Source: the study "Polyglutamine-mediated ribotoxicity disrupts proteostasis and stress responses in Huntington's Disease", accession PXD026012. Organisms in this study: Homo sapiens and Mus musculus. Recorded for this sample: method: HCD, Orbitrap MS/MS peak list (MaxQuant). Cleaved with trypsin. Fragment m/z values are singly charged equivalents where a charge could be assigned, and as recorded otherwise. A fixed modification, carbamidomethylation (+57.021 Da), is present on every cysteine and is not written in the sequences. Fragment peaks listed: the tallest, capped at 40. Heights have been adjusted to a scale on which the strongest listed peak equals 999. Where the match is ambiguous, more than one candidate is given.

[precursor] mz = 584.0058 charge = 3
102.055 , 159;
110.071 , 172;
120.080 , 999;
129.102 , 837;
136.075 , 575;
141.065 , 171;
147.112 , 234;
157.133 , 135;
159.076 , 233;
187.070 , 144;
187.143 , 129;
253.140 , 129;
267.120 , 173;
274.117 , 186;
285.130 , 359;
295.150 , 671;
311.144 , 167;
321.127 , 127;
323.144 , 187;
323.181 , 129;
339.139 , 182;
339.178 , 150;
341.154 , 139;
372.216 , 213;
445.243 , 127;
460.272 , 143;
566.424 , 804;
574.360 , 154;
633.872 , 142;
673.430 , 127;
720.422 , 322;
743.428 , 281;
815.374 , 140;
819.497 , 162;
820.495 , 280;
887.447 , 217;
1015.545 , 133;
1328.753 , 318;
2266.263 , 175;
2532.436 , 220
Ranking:
1. LRQIFNGTFVK[Lactyl]LNK (very low)
Observed mass: 1748.996 Da
Assignments:
  120.080 immonium F
  129.102 y1-H2O+
  147.112 y1+
  574.360 y4+
  673.430 y5+
  820.495 y6+